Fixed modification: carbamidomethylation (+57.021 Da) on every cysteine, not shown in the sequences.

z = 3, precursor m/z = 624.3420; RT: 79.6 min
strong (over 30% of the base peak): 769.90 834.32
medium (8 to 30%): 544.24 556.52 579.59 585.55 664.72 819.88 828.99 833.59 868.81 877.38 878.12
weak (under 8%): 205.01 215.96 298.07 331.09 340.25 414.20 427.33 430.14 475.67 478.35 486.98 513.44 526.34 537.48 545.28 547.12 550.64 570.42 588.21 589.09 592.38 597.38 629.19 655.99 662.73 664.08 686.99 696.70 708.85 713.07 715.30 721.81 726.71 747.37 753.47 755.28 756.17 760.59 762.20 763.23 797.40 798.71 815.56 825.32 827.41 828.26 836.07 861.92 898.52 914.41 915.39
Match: SQDVGTKVVKDVAPLESV
Reliability: 99%
Mods: none; Formula: C81H139N21O29; Error: -0.3 ppm; Explained intensity: 64%; Bonds covered: 9 of 17; Protein: Small ribosomal subunit protein eS1B (rps102, O94438); Location: 235-252; Observed mass: 1870.004 Da
Peak annotations:
  205.01 y2
  544.24 y5
  215.96 b2
  331.09 b3
  430.14 b4
  588.21 b6
  914.41 b9
  664.72 b13^2
  769.90 b15^2
  834.32 b16^2
  556.52 b16^3
  877.38 b17^2
  585.55 b17^3
  579.59 b11^2 or b17-18^3
  819.88 y16-17^2 or y16-18^2
  868.81 b17-18^2 or b17-17^2
  545.28 y5 iso1
  915.39 b9 iso1

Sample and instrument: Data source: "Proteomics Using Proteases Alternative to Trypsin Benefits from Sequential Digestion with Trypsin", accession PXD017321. Species: Schizosaccharomyces pombe OY26. Spectra from LTQ Orbitrap Elite, fragmentation method CID. Low-resolution MS/MS; allow 0.5 m/z on fragment masses.